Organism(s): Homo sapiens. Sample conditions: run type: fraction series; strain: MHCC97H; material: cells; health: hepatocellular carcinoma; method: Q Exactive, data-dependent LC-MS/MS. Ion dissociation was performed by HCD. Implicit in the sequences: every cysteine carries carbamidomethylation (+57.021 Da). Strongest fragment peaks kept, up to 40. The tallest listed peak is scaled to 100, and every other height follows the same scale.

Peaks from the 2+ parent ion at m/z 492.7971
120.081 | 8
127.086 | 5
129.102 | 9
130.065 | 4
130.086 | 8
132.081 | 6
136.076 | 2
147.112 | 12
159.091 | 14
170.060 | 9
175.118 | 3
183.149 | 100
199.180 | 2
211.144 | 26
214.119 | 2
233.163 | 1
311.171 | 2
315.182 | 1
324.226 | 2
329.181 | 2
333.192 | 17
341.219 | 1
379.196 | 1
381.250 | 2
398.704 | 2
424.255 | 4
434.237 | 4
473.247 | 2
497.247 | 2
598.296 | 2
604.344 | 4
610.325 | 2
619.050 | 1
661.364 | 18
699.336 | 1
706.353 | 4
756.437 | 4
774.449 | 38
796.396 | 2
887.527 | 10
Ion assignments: y1+ (147.11); y2+ (333.19); y3+ (434.24); y5+ (604.34); y6+ (661.36); y7+ (774.45); y8+ (887.53); b2+ (211.14); b3+ (324.23); b4+ (381.25); y1-H2O+ (129.10); y1-NH3+ (130.09); y2-H2O+ (315.18); y4-H2O+ (473.25); y7-H2O+ (756.44); a2+ (183.15); int(GLGT) (329.18); int(LGLG) (341.22); immonium W (159.09)
Candidates, best first:
* PILGLGTWK (uncertain)
* PLIGLGTWK (uncertain)